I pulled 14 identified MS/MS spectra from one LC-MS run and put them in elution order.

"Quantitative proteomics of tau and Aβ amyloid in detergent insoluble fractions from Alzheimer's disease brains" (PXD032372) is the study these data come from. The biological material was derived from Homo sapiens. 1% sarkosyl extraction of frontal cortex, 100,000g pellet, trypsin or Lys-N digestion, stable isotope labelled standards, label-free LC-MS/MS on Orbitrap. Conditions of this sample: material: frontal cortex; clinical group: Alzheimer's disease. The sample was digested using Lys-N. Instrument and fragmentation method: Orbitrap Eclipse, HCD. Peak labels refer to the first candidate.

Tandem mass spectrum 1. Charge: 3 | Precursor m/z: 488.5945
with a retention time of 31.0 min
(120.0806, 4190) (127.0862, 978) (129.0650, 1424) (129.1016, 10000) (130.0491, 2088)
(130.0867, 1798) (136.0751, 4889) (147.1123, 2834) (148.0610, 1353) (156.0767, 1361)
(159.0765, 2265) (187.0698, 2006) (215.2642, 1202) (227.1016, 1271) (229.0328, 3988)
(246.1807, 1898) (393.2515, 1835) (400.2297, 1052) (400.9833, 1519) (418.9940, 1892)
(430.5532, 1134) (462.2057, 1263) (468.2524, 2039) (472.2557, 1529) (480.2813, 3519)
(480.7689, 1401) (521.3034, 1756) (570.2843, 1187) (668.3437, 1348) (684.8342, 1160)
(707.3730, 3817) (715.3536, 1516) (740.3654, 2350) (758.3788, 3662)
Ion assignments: y_1 at 147.1123, y_2 at 246.1807, y_3 at 393.2515, y_4 at 521.3034, y_6 at 707.3730, y_11++ at 668.3437, b_2++ at 129.1016, y_1-NH3 at 130.0867, F immonium at 120.0806
Assignment: KKLEEEGEQFVK (confidence 99%)
Mass error: -3.5 ppm
Explained intensity: 38%
Bond coverage: 7 of 11
Taxon: Homo sapiens
Order taken from the database: L3-E6, G7-E8

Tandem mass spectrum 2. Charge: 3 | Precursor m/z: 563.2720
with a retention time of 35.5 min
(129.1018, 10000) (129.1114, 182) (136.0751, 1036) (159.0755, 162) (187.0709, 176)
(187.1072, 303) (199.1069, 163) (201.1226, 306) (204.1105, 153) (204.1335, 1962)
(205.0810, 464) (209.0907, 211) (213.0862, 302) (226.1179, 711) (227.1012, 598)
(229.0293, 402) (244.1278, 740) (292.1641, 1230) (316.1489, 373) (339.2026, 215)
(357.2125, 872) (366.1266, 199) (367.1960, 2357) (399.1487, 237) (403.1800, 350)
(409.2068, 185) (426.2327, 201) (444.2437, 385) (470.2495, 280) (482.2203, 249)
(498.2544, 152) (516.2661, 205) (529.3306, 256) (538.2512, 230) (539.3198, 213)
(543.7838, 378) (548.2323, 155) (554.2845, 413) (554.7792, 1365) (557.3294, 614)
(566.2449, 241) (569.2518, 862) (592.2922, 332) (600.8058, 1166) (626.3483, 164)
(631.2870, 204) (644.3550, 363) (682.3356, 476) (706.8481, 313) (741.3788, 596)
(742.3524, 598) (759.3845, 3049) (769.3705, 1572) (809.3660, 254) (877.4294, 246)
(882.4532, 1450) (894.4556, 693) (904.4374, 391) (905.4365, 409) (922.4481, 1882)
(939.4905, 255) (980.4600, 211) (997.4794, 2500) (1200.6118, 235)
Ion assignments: y_2 at 205.0810, b_9 at 939.4905, b_9++ at 470.2495, b_10++ at 543.7838, b_11 at 1200.6118, b_11++ at 600.8058, b_13++ at 706.8481, b_14++ at 742.3524, y_2-H2O at 187.0709, b_11-NH3++ at 592.2922, R immonium at 129.1114
Assignment: KGTVRPANDFNPDADA (confidence 90%)
Mass error: -1.2 ppm
Explained intensity: 9%
Bond coverage: 5 of 15
Taxon: Homo sapiens
Order taken from the database: K1-D9, P12-D13, D15-A16
Probably co-isolated: KDISLSDYKG (2+), giving y_2 at 204.1335, b_2 at 244.1278, b_3 at 357.2125, y_3 at 367.1960, b_4 at 444.2437, y_4 at 482.2203, b_5 at 557.3294, y_5 at 569.2518, b_6 at 644.3550, y_6 at 682.3356, b_7 at 759.3845, y_7 at 769.3705, y_8 at 882.4532, b_8 at 922.4481, y_9 at 997.4794

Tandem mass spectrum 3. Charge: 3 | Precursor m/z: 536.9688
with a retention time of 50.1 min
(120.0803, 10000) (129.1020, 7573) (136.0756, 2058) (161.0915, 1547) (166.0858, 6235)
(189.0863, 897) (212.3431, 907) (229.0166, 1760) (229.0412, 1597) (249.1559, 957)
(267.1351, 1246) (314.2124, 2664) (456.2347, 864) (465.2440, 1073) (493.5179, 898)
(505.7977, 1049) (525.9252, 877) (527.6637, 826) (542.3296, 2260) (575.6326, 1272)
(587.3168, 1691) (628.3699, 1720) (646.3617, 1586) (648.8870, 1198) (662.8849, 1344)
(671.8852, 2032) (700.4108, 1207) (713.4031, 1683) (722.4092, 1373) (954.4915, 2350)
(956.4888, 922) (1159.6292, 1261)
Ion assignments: y_1 at 166.0858, y_2 at 267.1351, y_8 at 954.4915, b_2++ at 129.1020, b_5 at 542.3296, b_11++ at 628.3699, b_12++ at 671.8852, b_13++ at 722.4092, b_12-H2O++ at 662.8849, b_13-H2O++ at 713.4031, internal ST-CO at 161.0915, internal ST at 189.0863, F immonium at 120.0803
Assignment: KKGDIITIRTESTF (confidence 99%)
Mass error: -2.3 ppm
Explained intensity: 62%
Bond coverage: 6 of 13
Taxon: Homo sapiens
Order taken from the database: G3-I5, T7-E11

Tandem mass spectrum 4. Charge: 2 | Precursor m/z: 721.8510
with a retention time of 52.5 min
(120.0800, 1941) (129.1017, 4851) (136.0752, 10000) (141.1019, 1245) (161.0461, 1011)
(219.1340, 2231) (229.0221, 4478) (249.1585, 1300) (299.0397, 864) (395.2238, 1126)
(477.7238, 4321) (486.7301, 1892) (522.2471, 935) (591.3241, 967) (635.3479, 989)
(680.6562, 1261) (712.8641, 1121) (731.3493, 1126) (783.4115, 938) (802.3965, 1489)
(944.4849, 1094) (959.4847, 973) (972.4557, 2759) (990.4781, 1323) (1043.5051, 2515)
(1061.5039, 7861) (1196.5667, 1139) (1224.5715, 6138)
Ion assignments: y_2 at 219.1340, b_7 at 731.3493, b_8 at 802.3965, b_10 at 990.4781, b_11 at 1061.5039, b_12 at 1224.5715, y_5-H2O at 522.2471, b_10-H2O at 972.4557, b_10-H2O++ at 486.7301, b_11-H2O at 1043.5051, Y immonium at 136.0752
Assignment: KGLSTEDATSAYIS (confidence 90%)
Mass error: -4.3 ppm
Explained intensity: 56%
Bond coverage: 5 of 13
Taxon: Homo sapiens
Order taken from the database: K1-D7, T9-S10, I13-S14

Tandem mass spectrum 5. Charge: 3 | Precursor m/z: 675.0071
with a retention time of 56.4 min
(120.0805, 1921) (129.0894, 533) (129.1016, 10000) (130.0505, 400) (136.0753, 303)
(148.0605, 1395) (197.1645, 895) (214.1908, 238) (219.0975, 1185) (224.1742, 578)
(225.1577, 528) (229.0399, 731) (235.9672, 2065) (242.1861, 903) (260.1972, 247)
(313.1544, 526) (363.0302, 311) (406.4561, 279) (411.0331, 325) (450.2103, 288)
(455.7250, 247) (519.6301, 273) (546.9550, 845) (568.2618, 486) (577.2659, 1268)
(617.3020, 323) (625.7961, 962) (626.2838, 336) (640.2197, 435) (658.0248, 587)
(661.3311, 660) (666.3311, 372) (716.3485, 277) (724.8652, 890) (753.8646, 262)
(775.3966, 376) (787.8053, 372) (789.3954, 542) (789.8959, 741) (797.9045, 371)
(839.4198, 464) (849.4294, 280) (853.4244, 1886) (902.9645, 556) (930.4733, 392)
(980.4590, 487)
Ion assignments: y_1 at 148.0605, y_2 at 219.0975, y_8 at 930.4733, b_9 at 980.4590, b_14++ at 789.3954, b_15++ at 853.4244, b_16++ at 902.9645, y_1-H2O at 130.0505, F immonium at 120.0805, b_14++ M+1 at 789.8959
Assignment: KVSSQSFSEIERQAQVAE (confidence 90%)
Mass error: -1.1 ppm
Explained intensity: 25%
Bond coverage: 6 of 17
Taxon: Homo sapiens
Order taken from the database: K1-E9, E11-A14

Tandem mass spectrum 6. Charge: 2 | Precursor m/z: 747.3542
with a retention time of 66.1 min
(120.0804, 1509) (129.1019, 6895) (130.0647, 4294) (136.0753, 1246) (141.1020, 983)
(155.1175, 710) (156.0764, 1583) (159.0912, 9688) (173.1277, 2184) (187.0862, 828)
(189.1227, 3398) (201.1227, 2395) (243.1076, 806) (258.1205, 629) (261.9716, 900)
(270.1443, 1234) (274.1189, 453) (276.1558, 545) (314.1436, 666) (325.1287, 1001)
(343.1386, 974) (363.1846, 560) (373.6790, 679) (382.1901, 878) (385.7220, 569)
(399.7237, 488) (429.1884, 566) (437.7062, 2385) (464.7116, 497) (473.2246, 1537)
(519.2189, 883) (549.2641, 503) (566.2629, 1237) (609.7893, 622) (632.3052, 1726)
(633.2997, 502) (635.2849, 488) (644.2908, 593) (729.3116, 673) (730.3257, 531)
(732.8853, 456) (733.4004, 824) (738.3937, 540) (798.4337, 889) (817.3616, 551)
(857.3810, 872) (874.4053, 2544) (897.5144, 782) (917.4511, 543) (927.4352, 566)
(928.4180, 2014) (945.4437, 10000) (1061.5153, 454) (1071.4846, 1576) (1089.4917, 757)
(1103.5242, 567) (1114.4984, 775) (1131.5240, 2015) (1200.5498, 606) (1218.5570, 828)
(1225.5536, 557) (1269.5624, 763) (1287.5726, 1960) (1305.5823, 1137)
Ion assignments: y_2 at 189.1227, y_3 at 276.1558, y_4 at 363.1846, y_5 at 549.2641, b_4 at 519.2189, b_5 at 632.3052, b_6++ at 373.6790, b_7 at 874.4053, b_7++ at 437.7062, b_8 at 945.4437, b_8++ at 473.2246, b_9 at 1131.5240, b_9++ at 566.2629, b_10 at 1218.5570, b_11 at 1305.5823, b_6-NH3 at 729.3116, b_7-NH3 at 857.3810, b_7-NH3++ at 429.1884, b_8-H2O at 927.4352, b_8-NH3 at 928.4180, b_8-NH3++ at 464.7116, b_9-NH3 at 1114.4984, b_10-H2O at 1200.5498, b_11-H2O at 1287.5726, b_11-H2O++ at 644.2908, a_8 at 917.4511, a_9 at 1103.5242, internal SL-CO at 173.1277, internal SL at 201.1227, internal NQ at 243.1076, internal AW at 258.1205, internal WS at 274.1189, internal NQA at 314.1436, W immonium at 159.0912
Assignment: KC[+57.0215]TELNQAWSSLG (confidence 99%)
Mass error: -2.8 ppm
Explained intensity: 62%
Bond coverage: 8 of 12
Taxon: Homo sapiens
Order taken from the database: K1-E4, L12-G13

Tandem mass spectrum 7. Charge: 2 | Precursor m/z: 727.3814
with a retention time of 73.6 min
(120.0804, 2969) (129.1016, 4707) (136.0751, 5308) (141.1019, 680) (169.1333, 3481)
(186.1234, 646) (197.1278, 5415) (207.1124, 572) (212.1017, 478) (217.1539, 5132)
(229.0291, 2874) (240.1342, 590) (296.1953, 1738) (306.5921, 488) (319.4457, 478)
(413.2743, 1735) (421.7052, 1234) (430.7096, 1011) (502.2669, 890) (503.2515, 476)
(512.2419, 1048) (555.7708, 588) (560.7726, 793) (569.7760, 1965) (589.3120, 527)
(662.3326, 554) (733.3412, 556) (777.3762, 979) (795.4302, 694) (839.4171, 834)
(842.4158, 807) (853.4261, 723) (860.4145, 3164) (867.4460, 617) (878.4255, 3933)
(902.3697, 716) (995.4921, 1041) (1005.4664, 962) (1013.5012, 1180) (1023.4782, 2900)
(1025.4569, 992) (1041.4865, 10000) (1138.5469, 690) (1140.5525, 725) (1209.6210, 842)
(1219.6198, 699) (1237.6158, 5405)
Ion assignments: y_2 at 217.1539, y_4 at 413.2743, b_4 at 502.2669, b_7 at 777.3762, b_8 at 878.4255, b_9 at 1041.4865, b_10 at 1138.5469, b_10++ at 569.7760, b_11 at 1237.6158, b_2-H2O at 240.1342, b_8-H2O at 860.4145, b_8-H2O++ at 430.7096, b_9-H2O at 1023.4782, b_9-H2O++ at 512.2419, b_10-H2O++ at 560.7726, a_11 at 1209.6210, internal PV-CO at 169.1333, internal PV at 197.1278, internal PVV at 296.1953, Y immonium at 136.0751
Assignment: KEMLSSTTYPVVV (confidence 99%)
Mass error: -3.6 ppm
Explained intensity: 67%
Bond coverage: 6 of 12
Taxon: Homo sapiens
Order taken from the database: K1-L4, S5-T7

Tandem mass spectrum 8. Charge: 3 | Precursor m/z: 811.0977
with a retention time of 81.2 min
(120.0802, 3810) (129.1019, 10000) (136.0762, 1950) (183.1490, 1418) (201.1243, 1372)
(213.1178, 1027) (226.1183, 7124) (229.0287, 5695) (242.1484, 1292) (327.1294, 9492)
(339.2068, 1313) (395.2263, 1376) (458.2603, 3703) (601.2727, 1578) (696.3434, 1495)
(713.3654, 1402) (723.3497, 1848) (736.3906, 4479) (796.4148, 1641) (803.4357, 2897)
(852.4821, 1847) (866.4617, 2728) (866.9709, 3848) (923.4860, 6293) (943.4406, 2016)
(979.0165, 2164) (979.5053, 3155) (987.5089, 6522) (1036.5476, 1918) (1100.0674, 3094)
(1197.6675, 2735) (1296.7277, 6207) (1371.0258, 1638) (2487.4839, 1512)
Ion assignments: y_4 at 458.2603, b_13++ at 736.3906, b_15++ at 866.4617, b_16++ at 923.4860, b_17++ at 987.5089, b_19++ at 1100.0674, y_7-NH3 at 796.4148, b_5-H2O++ at 242.1484, b_17-NH3++ at 979.0165, F immonium at 120.0802, b_15++ M+1 at 866.9709
Assignment: KTSLADQEEVRTIFINQPQLT (confidence 90%)
Mass error: -1.7 ppm
Explained intensity: 36%
Bond coverage: 5 of 20
Taxon: Homo sapiens
Order taken from the database: K1-I13, F14-I15, P18-Q19, L20-T21

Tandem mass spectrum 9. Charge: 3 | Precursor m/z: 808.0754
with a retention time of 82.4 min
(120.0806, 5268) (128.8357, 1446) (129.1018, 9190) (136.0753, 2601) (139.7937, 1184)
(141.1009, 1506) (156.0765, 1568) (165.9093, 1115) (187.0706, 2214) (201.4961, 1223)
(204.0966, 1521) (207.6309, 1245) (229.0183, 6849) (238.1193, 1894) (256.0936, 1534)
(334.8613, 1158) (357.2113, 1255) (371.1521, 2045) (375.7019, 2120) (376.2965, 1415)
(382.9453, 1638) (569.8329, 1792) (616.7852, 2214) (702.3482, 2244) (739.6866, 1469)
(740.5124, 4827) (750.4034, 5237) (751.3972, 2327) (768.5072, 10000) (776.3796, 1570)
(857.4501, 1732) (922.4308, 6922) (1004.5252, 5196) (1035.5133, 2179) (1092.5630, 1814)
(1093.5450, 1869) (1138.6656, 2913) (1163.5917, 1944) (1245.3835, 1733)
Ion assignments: y_6 at 702.3482, y_8 at 922.4308, y_9 at 1035.5133, y_10 at 1092.5630, y_11 at 1163.5917, b_8 at 1004.5252, internal DPAS at 371.1521, F immonium at 120.0806, Y immonium at 136.0753
Assignment: KLQC[+57.0215]VFLDPASAGIGYGRNINE (confidence 90%)
Mass error: -2.8 ppm
Explained intensity: 28%
Bond coverage: 6 of 21
Taxon: Homo sapiens
Order taken from the database: K1-D8, P9-S11, G15-Y16, G17-E22

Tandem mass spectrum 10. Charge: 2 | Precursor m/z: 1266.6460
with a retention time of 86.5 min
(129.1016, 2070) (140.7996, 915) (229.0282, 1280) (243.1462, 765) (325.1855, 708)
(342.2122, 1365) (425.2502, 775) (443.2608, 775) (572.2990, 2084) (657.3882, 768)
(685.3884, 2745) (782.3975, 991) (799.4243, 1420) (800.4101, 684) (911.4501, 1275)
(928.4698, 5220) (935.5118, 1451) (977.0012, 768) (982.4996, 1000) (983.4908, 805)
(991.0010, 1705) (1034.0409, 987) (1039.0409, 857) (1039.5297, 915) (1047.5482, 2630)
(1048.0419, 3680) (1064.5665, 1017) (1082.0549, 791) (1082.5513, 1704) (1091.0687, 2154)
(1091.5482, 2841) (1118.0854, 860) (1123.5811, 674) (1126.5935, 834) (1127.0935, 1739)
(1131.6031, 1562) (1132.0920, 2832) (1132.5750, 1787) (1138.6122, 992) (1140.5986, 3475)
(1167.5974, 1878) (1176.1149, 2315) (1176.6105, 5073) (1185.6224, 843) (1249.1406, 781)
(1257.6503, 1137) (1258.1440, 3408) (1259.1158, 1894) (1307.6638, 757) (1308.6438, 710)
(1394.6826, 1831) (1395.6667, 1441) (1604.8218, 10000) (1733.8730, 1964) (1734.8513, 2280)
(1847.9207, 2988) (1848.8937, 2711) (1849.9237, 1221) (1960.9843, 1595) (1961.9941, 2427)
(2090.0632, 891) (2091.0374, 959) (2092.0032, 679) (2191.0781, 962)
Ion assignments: y_9 at 1064.5665, y_11 at 1307.6638, y_12 at 1394.6826, y_14 at 1604.8218, y_15 at 1733.8730, y_16 at 1847.9207, y_17 at 1960.9843, y_18 at 2090.0632, y_19 at 2191.0781, b_2 at 243.1462, b_3 at 342.2122, b_4 at 443.2608, b_5 at 572.2990, b_6 at 685.3884, b_7 at 799.4243, b_8 at 928.4698, b_10 at 1138.6122, b_17++ at 991.0010, b_18++ at 1047.5482, b_19++ at 1091.0687, b_20++ at 1140.5986, b_21++ at 1176.1149, y_10-NH3 at 1176.6105, b_3-NH3 at 325.1855, b_4-H2O at 425.2502, b_7-NH3 at 782.3975, b_8-NH3 at 911.4501, b_16-H2O at 1849.9237, b_17-NH3++ at 982.4996, b_18-NH3++ at 1039.0409, b_19-H2O++ at 1082.0549, b_19-NH3++ at 1082.5513, b_20-H2O++ at 1131.6031, b_20-NH3++ at 1132.0920, b_21-NH3++ at 1167.5974, a_6 at 657.3882, p-H2O++ at 1257.6503, p-NH3++ at 1258.1440, b_18++ M+1 at 1048.0419, y_17 M+1 at 1961.9941
Assignment: KNVTELNEPLSNEERNLLSVAY (confidence 99%)
Mass error: -3.7 ppm
Explained intensity: 73%
Bond coverage: 15 of 21
Taxon: Homo sapiens
Order taken from the database: K1-N2, P9-L10, N12-E13, E14-L17

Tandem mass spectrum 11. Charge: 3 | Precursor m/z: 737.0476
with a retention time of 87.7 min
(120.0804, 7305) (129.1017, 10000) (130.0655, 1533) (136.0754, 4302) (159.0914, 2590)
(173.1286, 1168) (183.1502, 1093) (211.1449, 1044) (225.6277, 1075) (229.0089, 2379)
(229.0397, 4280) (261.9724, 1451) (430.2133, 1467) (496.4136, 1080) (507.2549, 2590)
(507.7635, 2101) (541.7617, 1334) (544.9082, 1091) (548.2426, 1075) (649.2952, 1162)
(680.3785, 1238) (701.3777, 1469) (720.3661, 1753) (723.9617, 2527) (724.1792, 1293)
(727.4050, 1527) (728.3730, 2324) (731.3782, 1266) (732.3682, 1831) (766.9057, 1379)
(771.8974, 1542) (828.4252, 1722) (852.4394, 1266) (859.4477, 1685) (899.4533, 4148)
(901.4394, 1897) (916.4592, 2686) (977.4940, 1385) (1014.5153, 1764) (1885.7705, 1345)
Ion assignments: y_4 at 548.2426, y_5 at 649.2952, y_7 at 859.4477, y_7++ at 430.2133, y_8 at 916.4592, y_9++ at 507.2549, b_7 at 828.4252, b_8 at 899.4533, y_10-H2O++ at 541.7617, y_14-NH3++ at 732.3682, p-NH3+++ at 731.3782, W immonium at 159.0914
Assignment: KDEWGLVAPISPGPLTPM[+15.9949]RE (confidence 90%)
Mass error: -1.8 ppm
Explained intensity: 27%
Bond coverage: 7 of 19
Taxon: Homo sapiens
Order taken from the database: K1-V7, P9-S11, P14-L15, P17-E20

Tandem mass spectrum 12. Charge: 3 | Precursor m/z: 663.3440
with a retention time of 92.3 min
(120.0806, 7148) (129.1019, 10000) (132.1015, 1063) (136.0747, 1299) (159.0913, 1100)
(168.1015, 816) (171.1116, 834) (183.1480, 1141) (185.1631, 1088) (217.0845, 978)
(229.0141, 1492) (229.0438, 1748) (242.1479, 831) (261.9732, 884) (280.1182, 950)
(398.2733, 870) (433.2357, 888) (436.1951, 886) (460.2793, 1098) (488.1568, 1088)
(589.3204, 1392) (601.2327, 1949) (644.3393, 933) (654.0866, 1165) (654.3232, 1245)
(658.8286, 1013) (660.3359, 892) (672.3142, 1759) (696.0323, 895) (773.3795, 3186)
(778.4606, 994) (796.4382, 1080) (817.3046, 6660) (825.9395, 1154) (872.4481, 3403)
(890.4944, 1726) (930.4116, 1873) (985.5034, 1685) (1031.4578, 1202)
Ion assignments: y_1 at 132.1015, y_4 at 460.2793, y_5 at 589.3204, b_5 at 644.3393, b_6 at 773.3795, b_7 at 872.4481, W immonium at 159.0913
Assignment: KEVTWEVLEGEVEKEAL (confidence 90%)
Mass error: -2.4 ppm
Explained intensity: 17%
Bond coverage: 6 of 16
Taxon: Homo sapiens
Order taken from the database: K1-W5, L8-V12, K14-A16

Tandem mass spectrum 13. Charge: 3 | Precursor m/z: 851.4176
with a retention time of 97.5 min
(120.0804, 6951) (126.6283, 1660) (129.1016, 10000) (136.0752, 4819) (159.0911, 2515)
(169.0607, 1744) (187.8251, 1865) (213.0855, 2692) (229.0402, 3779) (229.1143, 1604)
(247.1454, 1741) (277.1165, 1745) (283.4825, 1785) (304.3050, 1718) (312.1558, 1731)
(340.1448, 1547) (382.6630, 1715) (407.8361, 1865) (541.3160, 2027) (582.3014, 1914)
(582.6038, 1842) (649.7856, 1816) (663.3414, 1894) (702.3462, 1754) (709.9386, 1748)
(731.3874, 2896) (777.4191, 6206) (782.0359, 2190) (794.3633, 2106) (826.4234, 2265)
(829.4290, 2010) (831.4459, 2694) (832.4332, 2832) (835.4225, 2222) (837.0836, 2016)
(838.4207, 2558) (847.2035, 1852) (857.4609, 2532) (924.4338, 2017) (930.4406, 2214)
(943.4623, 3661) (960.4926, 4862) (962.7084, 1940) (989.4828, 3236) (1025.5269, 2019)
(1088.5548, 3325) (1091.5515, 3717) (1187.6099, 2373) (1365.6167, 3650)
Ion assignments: y_6 at 731.3874, y_7 at 832.4332, y_8 at 960.4926, y_9 at 1091.5515, y_11 at 1365.6167, b_7 at 777.4191, b_9 at 989.4828, b_10 at 1088.5548, b_11 at 1187.6099, y_1-H2O at 129.1016, y_8-NH3 at 943.4623, internal PDV at 312.1558, F immonium at 120.0804
Assignment: KDVSSLFPDVVNC[+57.0215]MQTDNLELK (confidence 90%)
Mass error: +0.4 ppm
Explained intensity: 42%
Bond coverage: 8 of 21
Taxon: Homo sapiens
Order taken from the database: K1-F7, P8-D9, N12-C13, D17-K22

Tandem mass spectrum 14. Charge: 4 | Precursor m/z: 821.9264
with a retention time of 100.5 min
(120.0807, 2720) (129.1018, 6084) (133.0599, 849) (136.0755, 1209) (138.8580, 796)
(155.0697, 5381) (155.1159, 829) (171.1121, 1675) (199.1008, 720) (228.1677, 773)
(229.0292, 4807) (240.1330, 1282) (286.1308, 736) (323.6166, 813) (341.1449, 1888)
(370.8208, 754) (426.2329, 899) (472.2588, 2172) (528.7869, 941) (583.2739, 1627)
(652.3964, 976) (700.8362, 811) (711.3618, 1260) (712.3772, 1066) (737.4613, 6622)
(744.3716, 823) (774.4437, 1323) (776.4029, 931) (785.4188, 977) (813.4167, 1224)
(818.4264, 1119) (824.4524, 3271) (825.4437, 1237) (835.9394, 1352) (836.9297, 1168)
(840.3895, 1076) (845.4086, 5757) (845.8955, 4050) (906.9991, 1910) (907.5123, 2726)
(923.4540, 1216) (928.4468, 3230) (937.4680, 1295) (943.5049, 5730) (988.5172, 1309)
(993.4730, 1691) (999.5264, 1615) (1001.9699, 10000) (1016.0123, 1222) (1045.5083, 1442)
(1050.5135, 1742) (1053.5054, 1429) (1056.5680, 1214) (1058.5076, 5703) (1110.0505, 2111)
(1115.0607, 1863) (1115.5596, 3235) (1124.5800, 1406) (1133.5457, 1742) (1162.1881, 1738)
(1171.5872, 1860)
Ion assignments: y_8 at 943.5049, y_8++ at 472.2588, b_13++ at 744.3716, b_15++ at 845.4086, b_17++ at 937.4680, b_18++ at 1001.9699, b_19++ at 1058.5076, b_20++ at 1115.0607, b_21++ at 1171.5872, b_17-H2O++ at 928.4468, b_18-NH3++ at 993.4730, internal PDQ at 341.1449, internal PDQIE at 583.2739, internal PDQIEK at 711.3618, F immonium at 120.0807, b_20++ M+1 at 1115.5596
Assignment: KADLESESFRPNLSDPSELLLPDQIEKLT (confidence 90%)
Mass error: -1.8 ppm
Explained intensity: 39%
Bond coverage: 7 of 28
Taxon: Homo sapiens
Order taken from the database: K1-L13, S14-D15, P16-S17, P22-T29